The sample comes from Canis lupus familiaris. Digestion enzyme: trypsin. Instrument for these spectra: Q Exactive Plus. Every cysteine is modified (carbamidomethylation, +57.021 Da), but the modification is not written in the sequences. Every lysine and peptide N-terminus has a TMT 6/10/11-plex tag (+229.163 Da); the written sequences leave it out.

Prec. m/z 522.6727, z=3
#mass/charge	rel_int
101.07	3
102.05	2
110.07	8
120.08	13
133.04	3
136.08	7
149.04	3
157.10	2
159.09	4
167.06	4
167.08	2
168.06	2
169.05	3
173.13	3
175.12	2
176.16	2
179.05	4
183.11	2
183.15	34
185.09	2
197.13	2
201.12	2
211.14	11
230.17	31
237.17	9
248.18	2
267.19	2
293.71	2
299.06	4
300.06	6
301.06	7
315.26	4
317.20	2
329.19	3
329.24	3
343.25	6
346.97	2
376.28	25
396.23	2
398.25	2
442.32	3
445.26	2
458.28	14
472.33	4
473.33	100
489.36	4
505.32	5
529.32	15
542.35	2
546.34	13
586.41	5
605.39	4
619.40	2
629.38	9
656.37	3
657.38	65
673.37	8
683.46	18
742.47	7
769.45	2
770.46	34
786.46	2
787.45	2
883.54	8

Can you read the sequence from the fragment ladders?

The precursor's neutral mass is 1564.996 Da, given m/z 522.6727 and charge 3+.

y ions: C-terminus first, starting mass water plus a proton (19.018):
y1 376.28: +357.26 = K(+229.16)
y2 473.33: +97.05 = P
y3 586.41: +113.08 = L/I
y4 683.46: +97.05 = P
What remains between the final y ion and the whole peptide (MH+)? 882.54 = a gap (residues unknown)

b series read N-terminus first; origin at a proton (1.007):
b1 343.25: +342.24 = L/I with the terminal +229.16
b2 458.28: +115.03 = D
b3 529.32: +71.04 = A
b4 657.38: +128.06 = Q
b5 770.46: +113.08 = L/I
b6 883.54: +113.08 = L/I

The matched peptide reads IDAQLLPIPK and has a calculated mass of 1564.996 Da. The mass differences alone cannot distinguish L from I.

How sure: near certain
Labelled peaks:
y1 376.28
y2 473.33
y2^2 237.17
y3 586.41
y3^2 293.71
y4 683.46
b1 343.25
b2 458.28
b3 529.32
b4 657.38
b5 770.46
b6 883.54
a1 315.26
a4 629.38
a5 742.47
internal LP-28 183.15
internal LP 211.14
immonium Q 101.07
whole tag 230.17